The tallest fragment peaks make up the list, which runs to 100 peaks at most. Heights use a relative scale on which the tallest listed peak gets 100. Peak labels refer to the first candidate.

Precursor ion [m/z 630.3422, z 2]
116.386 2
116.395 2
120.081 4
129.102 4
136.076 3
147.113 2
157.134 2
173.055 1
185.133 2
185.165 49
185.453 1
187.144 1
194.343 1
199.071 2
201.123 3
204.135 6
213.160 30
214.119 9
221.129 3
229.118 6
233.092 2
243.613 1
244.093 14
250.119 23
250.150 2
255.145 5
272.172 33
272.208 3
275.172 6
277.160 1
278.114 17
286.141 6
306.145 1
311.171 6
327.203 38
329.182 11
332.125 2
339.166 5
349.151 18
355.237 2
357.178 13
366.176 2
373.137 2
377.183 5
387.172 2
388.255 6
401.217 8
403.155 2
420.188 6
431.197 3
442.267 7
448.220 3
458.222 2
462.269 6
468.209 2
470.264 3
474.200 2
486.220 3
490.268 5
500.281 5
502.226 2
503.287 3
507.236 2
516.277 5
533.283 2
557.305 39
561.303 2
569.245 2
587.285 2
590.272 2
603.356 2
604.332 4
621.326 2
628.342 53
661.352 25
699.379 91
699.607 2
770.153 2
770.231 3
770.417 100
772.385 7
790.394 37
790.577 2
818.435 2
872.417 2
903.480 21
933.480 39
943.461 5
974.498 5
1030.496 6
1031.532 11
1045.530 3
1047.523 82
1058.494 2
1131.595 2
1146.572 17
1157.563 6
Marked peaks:
| m/z | ion |
|---|---|
| 770.417 | y8 |
| 699.379 | y7 |
| 1047.523 | y10 |
| 628.342 | y6 |
| 185.165 | a2 |
| 557.305 | y5 |
| 933.480 | y9 |
| 327.203 | b3 |
| 272.172 | y2 |
| 213.160 | b2 |
| 250.119 | NY-CO internal |
| 349.151 | NYA internal |
| 278.114 | NY internal |
| 357.178 | AGVE internal |
| 214.119 | VN internal |
| 401.217 | y3 |
| 420.188 | NYAA internal |
| 229.118 | VE internal |
| 286.141 | GVE internal |
| 1030.496 | y10-NH3 |
| 462.269 | a4 |
| 490.268 | b4 |
| 500.281 | y4 |
| 255.145 | y2-NH3 |
| 377.183 | VNY internal |
| 201.123 | VE-CO internal |
| 136.076 | imm(Y) |
| 448.220 | VNYA internal |
| 561.303 | b5 |
| 306.145 | YAA internal |
Sequence: LVNYAAAGVEPR
Est. probability: 0.99
Not ruled out: nothing close
Modifications: none
Theoretical neutral mass: 1258.6670 Da
Mass error: +2.3 ppm
Intensity explained: 70%
Protein match: Acetyl-CoA acetyltransferase (Celly_2544, F0RIL7)
Position in protein: 276-287
Organism: Cellulophaga lytica
Precursor neutral mass: 1258.670 Da

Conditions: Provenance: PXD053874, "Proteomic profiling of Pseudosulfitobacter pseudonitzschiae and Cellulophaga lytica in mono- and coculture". Organisms in this study: Cellulophaga lytica and Pseudosulfitobacter pseudonitzschiae. The proteins underwent trypsin digestion. Instrument: Orbitrap Exploris 480 (fragmentation by HCD).